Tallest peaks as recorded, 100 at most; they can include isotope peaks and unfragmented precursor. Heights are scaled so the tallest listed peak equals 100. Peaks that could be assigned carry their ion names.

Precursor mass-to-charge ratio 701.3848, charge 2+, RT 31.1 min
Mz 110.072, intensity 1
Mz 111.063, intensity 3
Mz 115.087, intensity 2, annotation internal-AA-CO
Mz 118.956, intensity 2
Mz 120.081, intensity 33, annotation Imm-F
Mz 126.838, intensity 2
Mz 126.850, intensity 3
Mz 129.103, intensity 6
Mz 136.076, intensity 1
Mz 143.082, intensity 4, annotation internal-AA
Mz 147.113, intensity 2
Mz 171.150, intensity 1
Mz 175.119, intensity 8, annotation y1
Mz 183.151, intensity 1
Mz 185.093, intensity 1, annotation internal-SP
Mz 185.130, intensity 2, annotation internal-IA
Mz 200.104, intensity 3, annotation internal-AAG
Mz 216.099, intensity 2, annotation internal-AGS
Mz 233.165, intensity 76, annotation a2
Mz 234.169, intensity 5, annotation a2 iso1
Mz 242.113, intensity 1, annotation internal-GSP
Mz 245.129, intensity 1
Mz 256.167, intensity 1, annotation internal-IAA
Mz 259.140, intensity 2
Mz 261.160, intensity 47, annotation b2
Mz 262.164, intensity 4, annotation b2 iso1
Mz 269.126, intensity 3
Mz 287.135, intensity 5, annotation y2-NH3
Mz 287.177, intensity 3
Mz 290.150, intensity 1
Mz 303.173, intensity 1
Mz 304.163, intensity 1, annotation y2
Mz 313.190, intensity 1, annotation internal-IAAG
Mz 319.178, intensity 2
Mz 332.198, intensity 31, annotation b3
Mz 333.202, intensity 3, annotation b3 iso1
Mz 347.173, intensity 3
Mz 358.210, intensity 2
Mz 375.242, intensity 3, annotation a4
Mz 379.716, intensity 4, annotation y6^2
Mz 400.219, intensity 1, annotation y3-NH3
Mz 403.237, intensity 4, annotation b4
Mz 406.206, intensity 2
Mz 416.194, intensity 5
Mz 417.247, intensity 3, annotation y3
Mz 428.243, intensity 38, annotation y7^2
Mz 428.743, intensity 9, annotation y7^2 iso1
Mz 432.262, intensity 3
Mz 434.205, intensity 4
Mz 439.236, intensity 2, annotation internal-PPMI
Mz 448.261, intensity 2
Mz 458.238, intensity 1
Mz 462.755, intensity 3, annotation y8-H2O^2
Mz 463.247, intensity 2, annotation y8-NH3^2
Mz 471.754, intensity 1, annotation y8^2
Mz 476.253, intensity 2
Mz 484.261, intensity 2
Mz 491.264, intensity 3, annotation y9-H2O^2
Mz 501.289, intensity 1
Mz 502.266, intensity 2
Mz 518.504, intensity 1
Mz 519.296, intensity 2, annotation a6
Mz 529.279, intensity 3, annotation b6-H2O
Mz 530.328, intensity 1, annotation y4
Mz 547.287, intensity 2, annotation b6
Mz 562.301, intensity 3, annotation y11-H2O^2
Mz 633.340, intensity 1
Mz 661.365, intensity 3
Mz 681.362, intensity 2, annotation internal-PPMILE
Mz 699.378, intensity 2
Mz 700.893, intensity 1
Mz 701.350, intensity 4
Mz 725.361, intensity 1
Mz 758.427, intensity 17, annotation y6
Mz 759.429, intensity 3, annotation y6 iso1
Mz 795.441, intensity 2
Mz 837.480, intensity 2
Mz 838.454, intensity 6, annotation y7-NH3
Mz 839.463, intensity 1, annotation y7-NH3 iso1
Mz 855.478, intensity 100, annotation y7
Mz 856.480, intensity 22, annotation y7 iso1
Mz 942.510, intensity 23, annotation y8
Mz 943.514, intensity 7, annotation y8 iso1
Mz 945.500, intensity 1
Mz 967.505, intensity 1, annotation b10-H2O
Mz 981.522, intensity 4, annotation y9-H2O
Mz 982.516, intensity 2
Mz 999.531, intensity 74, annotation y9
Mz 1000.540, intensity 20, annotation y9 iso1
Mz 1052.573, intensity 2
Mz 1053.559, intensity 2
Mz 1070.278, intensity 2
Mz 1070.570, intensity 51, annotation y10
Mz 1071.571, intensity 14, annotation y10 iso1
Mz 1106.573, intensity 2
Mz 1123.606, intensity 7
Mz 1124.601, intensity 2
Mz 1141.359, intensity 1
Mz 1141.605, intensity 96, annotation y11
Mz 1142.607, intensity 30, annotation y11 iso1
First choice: FIAAGSPPMILER [0.99]
Modified residues: none; Molecular formula: C64H104N16O17S; Calculated mass: 1400.7486 Da; Precursor error: +4.6 ppm; Explained intensity: 89%; Bonds covered: 10 of 12; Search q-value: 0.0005; From protein: 5,10-methylenetetrahydromethanopterin reductase (mer, Q6M159); Location: 224-236; Precursor neutral mass: 1400.755 Da; Cleavage: one end was not made by the enzyme

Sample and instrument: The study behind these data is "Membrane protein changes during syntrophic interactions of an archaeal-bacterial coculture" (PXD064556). Species listed for the study: Nitratidesulfovibrio vulgaris str. Hildenborough and Methanococcus maripaludis S2. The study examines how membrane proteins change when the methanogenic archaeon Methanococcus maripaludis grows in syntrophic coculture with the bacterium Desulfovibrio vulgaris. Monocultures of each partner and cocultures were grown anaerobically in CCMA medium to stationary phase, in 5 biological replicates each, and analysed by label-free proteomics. Experimental condition: treatment: monoculture; material: whole cells; medium: CCMA medium, anaerobic, 37 °C; time: stationary phase. Enzyme: trypsin. The fragmentation method was HCD, and the measurements were made on Orbitrap Exploris 480.